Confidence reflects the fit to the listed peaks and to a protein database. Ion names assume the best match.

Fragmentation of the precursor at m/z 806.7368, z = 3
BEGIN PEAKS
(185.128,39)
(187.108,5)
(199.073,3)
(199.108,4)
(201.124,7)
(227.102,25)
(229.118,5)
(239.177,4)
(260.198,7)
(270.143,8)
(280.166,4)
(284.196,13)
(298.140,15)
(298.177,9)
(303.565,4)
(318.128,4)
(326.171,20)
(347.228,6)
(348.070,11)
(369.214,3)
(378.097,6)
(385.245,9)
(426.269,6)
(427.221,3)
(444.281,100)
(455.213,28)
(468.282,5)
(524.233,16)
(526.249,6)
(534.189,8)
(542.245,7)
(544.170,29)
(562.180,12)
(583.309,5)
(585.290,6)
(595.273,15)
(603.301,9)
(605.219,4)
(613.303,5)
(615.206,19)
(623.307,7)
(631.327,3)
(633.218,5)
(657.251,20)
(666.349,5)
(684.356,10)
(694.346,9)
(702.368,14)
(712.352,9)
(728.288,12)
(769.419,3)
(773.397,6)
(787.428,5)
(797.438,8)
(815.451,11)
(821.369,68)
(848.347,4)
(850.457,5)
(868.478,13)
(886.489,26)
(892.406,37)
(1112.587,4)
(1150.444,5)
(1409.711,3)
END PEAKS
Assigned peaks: 260.20 [y2], 347.23 [y3], 444.28 [y4], 595.27 [y5], 298.14 [y5++], 821.37 [y7], 892.41 [y8], 185.13 [b2], 284.20 [b3], 385.25 [b4], 702.37 [b7], 815.45 [b8], 886.49 [b9], 1112.59 [b11], 426.27 [y4-H2O], 468.28 [b5-H2O], 583.31 [b6-H2O], 684.36 [b7-H2O], 797.44 [b8-H2O], 868.48 [b9-H2O], 1409.71 [b14-H2O], 187.11 [internal SV], 199.11 [internal PE-CO], 201.12 [internal VT], 227.10 [internal PE], 229.12 [internal EV], 280.17 [internal PSL-H2O], 298.18 [internal PSL], 318.13 [internal TTD], 326.17 [internal PEV], 378.10 [internal PEC[Trioxidation]], 455.21 [internal PEVE], 542.25 [internal PEVES], 562.18 [internal PEC[Trioxidation]PS]
Peptide matches:
  AIVTTDTLAPEVESVAPEC[Trioxidation]PSLK (confidence 90%)
Elemental formula: C103H172N24O40S; Monoisotopic mass: 2417.1883 Da; Error: +0.1 ppm; Share of listed intensity explained: 70%; Bonds covered: 13 of 22; Source protein: Acyl-coenzyme A synthetase ACSM1, mitochondrial (ACSM1, Q9BEA2); Observed mass: 2417.189 Da; Residues whose order the peaks leave open: A1-I2, T5-T7, P10-E11, V12-V15, P17-E18, L22-K23

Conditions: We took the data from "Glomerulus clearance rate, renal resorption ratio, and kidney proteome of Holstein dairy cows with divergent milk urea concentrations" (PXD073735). The origin of the sample is Bos taurus. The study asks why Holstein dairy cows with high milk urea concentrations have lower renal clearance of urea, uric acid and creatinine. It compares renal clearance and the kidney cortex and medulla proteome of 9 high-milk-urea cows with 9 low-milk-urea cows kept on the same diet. Recorded for this sample: strain: German Holstein; material: kidney cortex and medulla; medium: total mixed ration, 15% crude protein. The protease used was trypsin. The experiment used Q Exactive HF as its mass spectrometer.